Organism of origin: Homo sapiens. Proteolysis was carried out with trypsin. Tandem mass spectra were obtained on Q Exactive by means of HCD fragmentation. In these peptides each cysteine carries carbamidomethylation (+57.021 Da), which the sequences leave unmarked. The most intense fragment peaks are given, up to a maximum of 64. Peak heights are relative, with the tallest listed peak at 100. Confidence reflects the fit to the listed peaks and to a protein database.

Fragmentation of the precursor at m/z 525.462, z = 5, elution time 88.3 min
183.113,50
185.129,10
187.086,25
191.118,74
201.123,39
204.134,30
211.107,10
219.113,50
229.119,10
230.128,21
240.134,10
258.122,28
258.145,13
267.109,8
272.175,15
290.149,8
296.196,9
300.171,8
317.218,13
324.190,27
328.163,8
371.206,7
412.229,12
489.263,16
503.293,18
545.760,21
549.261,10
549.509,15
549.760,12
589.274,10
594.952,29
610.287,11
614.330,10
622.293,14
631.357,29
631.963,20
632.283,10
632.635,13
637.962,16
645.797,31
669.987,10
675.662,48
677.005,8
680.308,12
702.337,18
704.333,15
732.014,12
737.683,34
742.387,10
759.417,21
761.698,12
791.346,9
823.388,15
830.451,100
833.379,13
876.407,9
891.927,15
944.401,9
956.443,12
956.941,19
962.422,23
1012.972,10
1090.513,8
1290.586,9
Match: EVLAWLEHNQLAEKEEYEHQK, 0.99
Elemental formula: C117H175N31O38; Share of listed intensity explained: 40%; Cleavages seen: 14 of 20; Species: Homo sapiens
Interpreted peaks:
183.113,50 = n/a
185.129,10 = n/a
187.086,25 = n/a
191.118,74 = n/a
201.123,39 = a2
204.134,30 = n/a
211.107,10 = b2-H2O
219.113,50 = n/a
229.119,10 = b2
230.128,21 = n/a
240.134,10 = n/a
258.122,28 = n/a
258.145,13 = y2-NH3
267.109,8 = n/a
272.175,15 = n/a
290.149,8 = n/a
296.196,9 = n/a
300.171,8 = n/a
317.218,13 = n/a
324.190,27 = b3-H2O
328.163,8 = n/a
371.206,7 = int. LAW
412.229,12 = y3
489.263,16 = n/a
503.293,18 = n/a
545.760,21 = y8^2+
549.261,10 = y13^3+
549.509,15 = n/a
549.760,12 = n/a
589.274,10 = n/a
594.952,29 = y14^3+
610.287,11 = y9^2+
614.330,10 = n/a
622.293,14 = n/a
631.357,29 = n/a
631.963,20 = n/a
632.283,10 = n/a
632.635,13 = n/a
637.962,16 = y15^3+
645.797,31 = y10^2+
669.987,10 = n/a
675.662,48 = y16^3+
677.005,8 = n/a
680.308,12 = n/a
702.337,18 = y11^2+
704.333,15 = y5
732.014,12 = n/a
737.683,34 = y17^3+
742.387,10 = n/a
759.417,21 = n/a
761.698,12 = n/a
791.346,9 = n/a
823.388,15 = y13^2+
830.451,100 = n/a
833.379,13 = y6
876.407,9 = n/a
891.927,15 = y14^2+
944.401,9 = y7-H2O
956.443,12 = y15^2+
956.941,19 = y15^2+ isotope
962.422,23 = y7
1012.972,10 = y16^2+
1090.513,8 = y8
1290.586,9 = y10